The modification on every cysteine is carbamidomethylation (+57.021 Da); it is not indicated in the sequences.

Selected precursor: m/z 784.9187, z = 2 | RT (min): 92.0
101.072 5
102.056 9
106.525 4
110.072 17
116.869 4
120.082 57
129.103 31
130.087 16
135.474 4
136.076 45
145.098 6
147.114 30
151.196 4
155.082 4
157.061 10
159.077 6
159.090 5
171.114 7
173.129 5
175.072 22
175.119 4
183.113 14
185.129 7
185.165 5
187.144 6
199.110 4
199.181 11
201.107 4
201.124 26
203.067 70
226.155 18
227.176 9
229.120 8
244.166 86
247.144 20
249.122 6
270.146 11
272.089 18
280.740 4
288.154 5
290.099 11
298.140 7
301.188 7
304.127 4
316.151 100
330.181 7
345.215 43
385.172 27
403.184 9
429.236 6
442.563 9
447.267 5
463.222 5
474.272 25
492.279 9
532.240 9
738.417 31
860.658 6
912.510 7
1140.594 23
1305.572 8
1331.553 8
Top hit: SDLLSDSIFVFTPK (confidence 99%)
Modified residues: none; Molecular formula: C73H113N15O23; Mass error: +6.0 ppm; Explained intensity: 74%; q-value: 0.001; Neutral mass: 1567.823 Da
Explained peaks: 316.151 [b3], 244.166 [y2], 203.067 [b2], 120.082 [imm(F)], 345.215 [y3], 129.103 [y1-18], 738.417 [y6], 147.114 [y1], 201.124 [internal LS], 474.272 [y4-18], 1140.594 [y10], 175.072 [a2], 247.144 [internal FV], 226.155 [y2-18], 272.089 [internal SDS-18], 130.087 [y1-17], 183.113 [internal LS-18], 199.181 [internal LL-28], 290.099 [internal SDS], 227.176 [internal LL], 492.279 [y4], 403.184 [internal LSDS], 229.120 [internal DL], 298.140 [b3-18], 171.114 [internal TP-28], 429.236 [b4], 249.122 [internal FT], 288.154 [a3], 173.129 [internal LS-28], 463.222 [internal DSIF], 199.110 [internal TP]

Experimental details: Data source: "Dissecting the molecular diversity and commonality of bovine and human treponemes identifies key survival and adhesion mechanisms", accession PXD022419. Recorded for this sample: organism: Treponema sp. T19; material: cell pellet. Enzyme: trypsin. The instrument was Q Exactive.